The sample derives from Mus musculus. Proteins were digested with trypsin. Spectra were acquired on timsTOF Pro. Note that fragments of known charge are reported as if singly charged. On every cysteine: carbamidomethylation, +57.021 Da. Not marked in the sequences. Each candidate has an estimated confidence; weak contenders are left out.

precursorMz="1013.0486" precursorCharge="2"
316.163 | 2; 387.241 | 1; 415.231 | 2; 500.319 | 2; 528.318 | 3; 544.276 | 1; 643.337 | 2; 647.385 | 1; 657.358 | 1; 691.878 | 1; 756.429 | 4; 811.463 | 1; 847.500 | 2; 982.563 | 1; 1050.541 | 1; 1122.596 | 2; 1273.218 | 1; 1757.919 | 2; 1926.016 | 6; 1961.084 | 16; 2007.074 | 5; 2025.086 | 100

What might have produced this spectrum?
VPAFLDLFM(ox)QSLFKPGAK
Assignment confidence: 99%

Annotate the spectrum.
y5 (500.32); y6 (647.39); y8 (847.50); y10 (1122.60); y12 2+ (691.88); y15 (1757.92); y17 (1926.02); b4 (415.23); b5 (528.32); b6 (643.34); b7 (756.43); b9 (1050.54); a4 (387.24); p (2025.09)

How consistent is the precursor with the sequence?
Against the calculated m/z of 1013.0475, the error is +1.1 ppm.

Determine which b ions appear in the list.
b4, b5, b6, b7 and b9.

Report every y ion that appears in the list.
y5, y6, y8, y10, y12, y15 and y17.

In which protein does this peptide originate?
Negative elongation factor D (Nelfcd, Q922L6), residues 331 to 348.